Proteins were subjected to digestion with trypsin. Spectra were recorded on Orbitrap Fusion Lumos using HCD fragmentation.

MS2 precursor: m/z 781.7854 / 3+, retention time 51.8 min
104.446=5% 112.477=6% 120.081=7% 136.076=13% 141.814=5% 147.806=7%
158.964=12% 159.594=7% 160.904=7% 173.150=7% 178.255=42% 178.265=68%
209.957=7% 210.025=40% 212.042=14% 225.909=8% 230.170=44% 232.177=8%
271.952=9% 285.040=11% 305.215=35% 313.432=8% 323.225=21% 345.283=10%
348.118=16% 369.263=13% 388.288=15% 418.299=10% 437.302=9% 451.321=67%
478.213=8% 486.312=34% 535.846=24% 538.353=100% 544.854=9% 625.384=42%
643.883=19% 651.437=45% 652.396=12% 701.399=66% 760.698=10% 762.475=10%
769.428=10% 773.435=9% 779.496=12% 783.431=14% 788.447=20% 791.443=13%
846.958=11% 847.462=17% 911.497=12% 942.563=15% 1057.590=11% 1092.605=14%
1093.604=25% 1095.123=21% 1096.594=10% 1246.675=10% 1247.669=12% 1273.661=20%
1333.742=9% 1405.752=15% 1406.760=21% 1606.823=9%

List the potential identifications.
[+304.2071]-K[+304.2071]YAVTDDYQLSK[+304.2071]
How sure: 99%
Alternatives: none

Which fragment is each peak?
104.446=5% [unassigned] 112.477=6% [unassigned] 120.081=7% [unassigned] 136.076=13% [imm. Y] 141.814=5% [unassigned] 147.806=7% [unassigned]
158.964=12% [unassigned] 159.594=7% [unassigned] 160.904=7% [unassigned] 173.150=7% [unassigned] 178.255=42% [unassigned] 178.265=68% [unassigned]
209.957=7% [unassigned] 210.025=40% [unassigned] 212.042=14% [unassigned] 225.909=8% [unassigned] 230.170=44% [unassigned] 232.177=8% [unassigned]
271.952=9% [unassigned] 285.040=11% [unassigned] 305.215=35% [intact tag] 313.432=8% [unassigned] 323.225=21% [unassigned] 345.283=10% [unassigned]
348.118=16% [unassigned] 369.263=13% [b1(2+)] 388.288=15% [unassigned] 418.299=10% [unassigned] 437.302=9% [unassigned] 451.321=67% [y1]
478.213=8% [unassigned] 486.312=34% [b3(2+)] 535.846=24% [b4(2+)] 538.353=100% [y2] 544.854=9% [unassigned] 625.384=42% [unassigned]
643.883=19% [b6(2+)] 651.437=45% [y3] 652.396=12% [unassigned] 701.399=66% [b7(2+)] 760.698=10% [unassigned] 762.475=10% [y4-NH3]
769.428=10% [unassigned] 773.435=9% [unassigned] 779.496=12% [y4] 783.431=14% [unassigned] 788.447=20% [unassigned] 791.443=13% [unassigned]
846.958=11% [b9(2+)] 847.462=17% [b9(2+) iso1] 911.497=12% [unassigned] 942.563=15% [y5] 1057.590=11% [y6] 1092.605=14% [unassigned]
1093.604=25% [unassigned] 1095.123=21% [unassigned] 1096.594=10% [unassigned] 1246.675=10% [unassigned] 1247.669=12% [unassigned] 1273.661=20% [y8]
1333.742=9% [unassigned] 1405.752=15% [unassigned] 1406.760=21% [unassigned] 1606.823=9% [y11]

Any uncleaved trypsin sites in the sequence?
Yes: after K1 (1 in all).

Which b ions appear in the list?
b1, b3, b4, b6, b7 and b9.

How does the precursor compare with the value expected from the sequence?
Error +1.7 ppm vs. calculated m/z 781.7841.